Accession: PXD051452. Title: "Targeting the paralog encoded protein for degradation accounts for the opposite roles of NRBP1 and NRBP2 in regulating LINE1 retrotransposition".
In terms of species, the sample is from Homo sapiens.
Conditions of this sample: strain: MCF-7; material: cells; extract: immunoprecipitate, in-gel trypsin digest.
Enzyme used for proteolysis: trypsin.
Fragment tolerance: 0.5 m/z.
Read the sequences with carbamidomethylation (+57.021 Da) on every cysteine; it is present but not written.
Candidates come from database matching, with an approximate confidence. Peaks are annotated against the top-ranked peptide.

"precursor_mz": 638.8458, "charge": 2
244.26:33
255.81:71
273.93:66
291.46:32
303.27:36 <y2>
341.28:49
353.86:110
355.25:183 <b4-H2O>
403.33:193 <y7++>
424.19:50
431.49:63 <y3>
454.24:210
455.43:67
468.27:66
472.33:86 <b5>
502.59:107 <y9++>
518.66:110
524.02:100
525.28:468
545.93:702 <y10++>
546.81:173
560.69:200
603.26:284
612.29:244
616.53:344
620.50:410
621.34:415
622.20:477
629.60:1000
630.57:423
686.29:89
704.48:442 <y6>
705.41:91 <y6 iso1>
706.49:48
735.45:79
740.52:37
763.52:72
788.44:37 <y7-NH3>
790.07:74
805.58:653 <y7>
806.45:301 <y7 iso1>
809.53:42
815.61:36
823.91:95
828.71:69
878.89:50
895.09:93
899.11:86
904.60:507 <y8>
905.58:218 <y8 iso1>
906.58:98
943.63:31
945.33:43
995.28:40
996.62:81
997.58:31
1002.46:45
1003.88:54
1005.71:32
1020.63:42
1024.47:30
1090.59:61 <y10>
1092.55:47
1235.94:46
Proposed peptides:
- SVSVVTGSEQKR | 99%
Formula: C52H93N17O20 | Backbone bonds with an ion: 7 of 11 | Taxon: Homo sapiens | Neutral mass: 1275.677 Da | Residues whose order the peaks leave open: S1-V2, G7-E9, K11-R12